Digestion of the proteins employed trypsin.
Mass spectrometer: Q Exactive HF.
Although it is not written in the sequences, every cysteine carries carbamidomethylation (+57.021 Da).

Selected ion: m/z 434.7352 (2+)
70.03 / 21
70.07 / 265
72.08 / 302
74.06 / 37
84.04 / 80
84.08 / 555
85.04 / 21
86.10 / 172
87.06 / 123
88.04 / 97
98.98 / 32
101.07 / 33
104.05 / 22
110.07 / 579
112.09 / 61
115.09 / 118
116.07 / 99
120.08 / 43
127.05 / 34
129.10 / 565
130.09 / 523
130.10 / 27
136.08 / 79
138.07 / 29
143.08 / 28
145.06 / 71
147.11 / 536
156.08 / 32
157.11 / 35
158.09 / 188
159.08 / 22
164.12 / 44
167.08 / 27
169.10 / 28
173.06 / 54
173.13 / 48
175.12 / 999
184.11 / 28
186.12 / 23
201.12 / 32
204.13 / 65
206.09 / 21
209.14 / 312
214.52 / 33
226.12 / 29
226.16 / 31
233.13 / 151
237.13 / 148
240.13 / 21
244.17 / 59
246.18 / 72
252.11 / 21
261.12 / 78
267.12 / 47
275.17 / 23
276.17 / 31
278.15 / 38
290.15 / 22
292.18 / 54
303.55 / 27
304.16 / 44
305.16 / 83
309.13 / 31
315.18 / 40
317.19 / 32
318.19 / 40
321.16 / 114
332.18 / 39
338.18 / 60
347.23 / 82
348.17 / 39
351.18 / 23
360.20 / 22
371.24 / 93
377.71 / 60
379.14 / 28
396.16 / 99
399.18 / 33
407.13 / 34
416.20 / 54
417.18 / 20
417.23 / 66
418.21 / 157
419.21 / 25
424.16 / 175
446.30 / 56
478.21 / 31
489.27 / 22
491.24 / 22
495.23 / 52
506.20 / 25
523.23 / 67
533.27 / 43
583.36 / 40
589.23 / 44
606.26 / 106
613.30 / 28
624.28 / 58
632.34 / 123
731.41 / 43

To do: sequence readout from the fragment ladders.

For precursor m/z 434.7352 and charge 2+: neutral mass 867.456 Da.

Starting from water plus a proton (19.018), the y series reads from the C-terminus:
y1 175.12: +156.10 = R
y3 317.19: +142.07 = tentatively A + A
y5 533.27: +216.08 = maybe D + T, or E + S; order not shown
y6 632.34: +99.07 = V
y7 731.41: +99.07 = V
From the last y ion to the intact peptide (MH+): 137.05 = H

What the steps support is HVV<gap 216.08><gap 142.07>R; they leave the rest open.

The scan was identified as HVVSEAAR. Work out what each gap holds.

- SE: calculated 216.075, observed 216.08
- AA: calculated 142.074, observed 142.07
Calculated mass 867.456 Da; observed 867.456 Da.

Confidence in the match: 98%
Peak annotations: 72.08 is imm. V; 84.04 is imm. E-H2O; 110.07 is imm. H; 112.09 is imm. R-NH3; 157.11 is y1-H2O; 158.09 is y1-NH3; 175.12 is y1; 209.14 is a2; 237.13 is b2; 317.19 is y3; 318.19 is b3-H2O; 533.27 is y5; 632.34 is y6; 731.41 is y7